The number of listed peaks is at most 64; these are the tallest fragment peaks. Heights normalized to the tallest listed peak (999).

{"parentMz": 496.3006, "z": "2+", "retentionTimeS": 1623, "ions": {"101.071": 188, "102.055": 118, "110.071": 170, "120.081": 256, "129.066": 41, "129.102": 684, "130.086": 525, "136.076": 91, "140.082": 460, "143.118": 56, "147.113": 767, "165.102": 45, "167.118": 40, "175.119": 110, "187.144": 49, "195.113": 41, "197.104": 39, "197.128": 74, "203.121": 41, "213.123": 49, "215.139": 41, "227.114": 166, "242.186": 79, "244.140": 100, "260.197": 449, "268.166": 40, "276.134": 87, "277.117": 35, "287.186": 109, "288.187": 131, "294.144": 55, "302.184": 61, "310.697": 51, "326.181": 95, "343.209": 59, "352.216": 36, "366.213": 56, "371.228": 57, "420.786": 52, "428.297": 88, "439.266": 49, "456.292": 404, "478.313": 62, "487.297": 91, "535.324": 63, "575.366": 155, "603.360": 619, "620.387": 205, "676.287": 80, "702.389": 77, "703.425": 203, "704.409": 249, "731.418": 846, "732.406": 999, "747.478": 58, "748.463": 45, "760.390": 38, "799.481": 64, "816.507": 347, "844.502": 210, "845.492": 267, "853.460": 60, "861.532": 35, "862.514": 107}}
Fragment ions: 147.113 (y1), 260.197 (y2), 748.463 (y6), 244.140 (b2), 343.209 (b3), 456.292 (b4), 603.360 (b5), 302.184 (b5(2+)), 732.406 (b6), 845.492 (b7), 129.102 (y1-H2O), 130.086 (y1-NH3), 242.186 (y2-H2O), 371.228 (y3-H2O), 227.114 (b2-NH3), 326.181 (b3-NH3), 439.266 (b4-NH3), 428.297 (a4), 575.366 (a5), 704.409 (a6), 487.297 (prec-H2O(2+)), 277.117 (int. FQ[Deamidated]), 120.081 (F immonium)
Best match: SRVIFQ[Deamidated]LK
Certainty: 0.60
Could also be: SRVIFQLK picked at isotope +1 (0.35)
Observed mass: 990.587 Da

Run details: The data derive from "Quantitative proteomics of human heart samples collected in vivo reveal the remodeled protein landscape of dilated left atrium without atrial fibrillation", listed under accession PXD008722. Source species: Homo sapiens. Proteolysis was carried out with trypsin. The spectra come from Q Exactive, and fragmentation was by HCD.